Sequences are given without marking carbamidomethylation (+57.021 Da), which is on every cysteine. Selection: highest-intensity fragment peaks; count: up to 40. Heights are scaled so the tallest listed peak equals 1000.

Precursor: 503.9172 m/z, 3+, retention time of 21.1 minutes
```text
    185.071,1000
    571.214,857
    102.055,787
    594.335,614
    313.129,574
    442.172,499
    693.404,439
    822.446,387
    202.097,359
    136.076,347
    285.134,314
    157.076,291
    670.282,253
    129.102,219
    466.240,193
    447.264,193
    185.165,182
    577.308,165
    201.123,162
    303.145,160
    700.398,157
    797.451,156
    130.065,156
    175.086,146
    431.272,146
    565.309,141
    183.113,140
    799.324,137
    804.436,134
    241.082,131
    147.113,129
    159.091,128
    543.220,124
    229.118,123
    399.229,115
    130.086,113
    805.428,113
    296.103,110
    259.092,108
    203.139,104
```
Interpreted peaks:
571.214	b4-H2O
102.055	imm E
594.335	y4
313.129	b2-H2O
442.172	b3-H2O
693.404	y5
822.446	y6
136.076	imm Y
670.282	b5-H2O
129.102	y1-H2O
577.308	y4-NH3
201.123	internal EV-CO
303.145	a2
431.272	y3
799.324	b6-H2O
804.436	y6-H2O
241.082	internal EE-H2O
147.113	y1
159.091	imm W
229.118	internal EV
130.086	y1-NH3
259.092	internal EE
Best match: QW[+15.9949]EEVEVYRQK
Est. probability: 55%
Also possible: W[+15.9949]QEEVEVYRQK [15%]
These differ by one swap of neighbours.

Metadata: Species sampled: Equus caballus. Conditions of this sample: material: synovial fluid; extract: ProteoMiner depleted. Enzymatic digestion was performed using trypsin. The instrument was Q Exactive.